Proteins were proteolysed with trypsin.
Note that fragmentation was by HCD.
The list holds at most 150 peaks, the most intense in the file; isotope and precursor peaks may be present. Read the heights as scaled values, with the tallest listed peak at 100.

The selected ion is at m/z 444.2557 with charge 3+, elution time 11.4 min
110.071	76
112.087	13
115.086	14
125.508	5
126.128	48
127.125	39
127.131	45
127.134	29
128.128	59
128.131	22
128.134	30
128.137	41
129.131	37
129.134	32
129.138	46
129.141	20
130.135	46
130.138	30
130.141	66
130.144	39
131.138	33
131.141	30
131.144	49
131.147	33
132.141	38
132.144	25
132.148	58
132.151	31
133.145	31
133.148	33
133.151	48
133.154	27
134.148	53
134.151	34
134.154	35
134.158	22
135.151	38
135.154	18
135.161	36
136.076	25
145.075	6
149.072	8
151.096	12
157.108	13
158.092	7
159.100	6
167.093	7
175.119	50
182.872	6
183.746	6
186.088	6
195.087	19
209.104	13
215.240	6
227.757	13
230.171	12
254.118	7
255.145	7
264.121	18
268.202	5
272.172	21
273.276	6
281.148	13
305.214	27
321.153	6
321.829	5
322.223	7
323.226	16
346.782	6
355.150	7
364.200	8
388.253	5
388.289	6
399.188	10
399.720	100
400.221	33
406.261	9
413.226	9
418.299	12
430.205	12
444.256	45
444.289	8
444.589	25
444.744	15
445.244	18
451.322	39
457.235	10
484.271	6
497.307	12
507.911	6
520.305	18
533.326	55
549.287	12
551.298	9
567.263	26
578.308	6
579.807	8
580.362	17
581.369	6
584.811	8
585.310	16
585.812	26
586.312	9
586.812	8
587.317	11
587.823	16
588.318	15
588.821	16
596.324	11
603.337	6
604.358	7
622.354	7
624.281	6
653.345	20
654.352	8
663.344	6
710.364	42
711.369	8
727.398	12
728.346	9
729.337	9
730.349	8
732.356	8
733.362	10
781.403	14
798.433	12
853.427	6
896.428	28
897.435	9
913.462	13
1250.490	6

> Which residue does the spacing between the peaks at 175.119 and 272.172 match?
Taking the difference yields 97.053, in agreement with proline (P), residue mass 97.053.

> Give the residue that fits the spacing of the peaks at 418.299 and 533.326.
The interval measures 115.027 and matches aspartate (D), residue mass 115.027.

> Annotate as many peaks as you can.
175.119 is y1; 272.172 is y2; 727.398 is y7; 364.200 is y7++; 798.433 is y8; 399.720 is y8++; 913.462 is y9; 457.235 is y9++; 418.299 is b1; 533.326 is b2; 604.358 is b3; 157.108 is y1-H2O; 158.092 is y1-NH3; 255.145 is y2-NH3; 596.324 is y5-NH3; 653.345 is y6-NH3; 710.364 is y7-NH3; 781.403 is y8-NH3; 896.428 is y9-NH3; 444.256 is precursor+++; 186.088 is int(AGG); 112.087 is imm. R-NH3; 305.214 is intact tag; 126.128 is reporter; 127.125 is reporter; 127.131 is reporter; 127.134 is reporter; 128.128 is reporter; 128.131 is reporter; 128.134 is reporter; 128.137 is reporter; 129.131 is reporter; 129.134 is reporter; 129.138 is reporter; 129.141 is reporter; 130.135 is reporter; 130.138 is reporter; 130.141 is reporter; 130.144 is reporter; 131.138 is reporter; 131.141 is reporter; 131.144 is reporter; 131.147 is reporter; 132.141 is reporter; 132.144 is reporter; 132.148 is reporter; 132.151 is reporter; 133.145 is reporter; 133.148 is reporter; 133.151 is reporter; 133.154 is reporter; 134.148 is reporter; 134.151 is reporter; 134.154 is reporter; 134.158 is reporter; 135.151 is reporter; 135.154 is reporter; 135.161 is reporter; 400.221 is y8++ iso1; 444.589 is precursor+++ iso1; 654.352 is y6-NH3 iso1; 711.369 is y7-NH3 iso1; 897.435 is y9-NH3 iso1

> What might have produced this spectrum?
(tmtpro)-LDAGGGQRPR
Confidence: 0.98
Alternatives: none close

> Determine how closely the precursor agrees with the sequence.
theoretical_mz=444.2552; error=+1.1 ppm.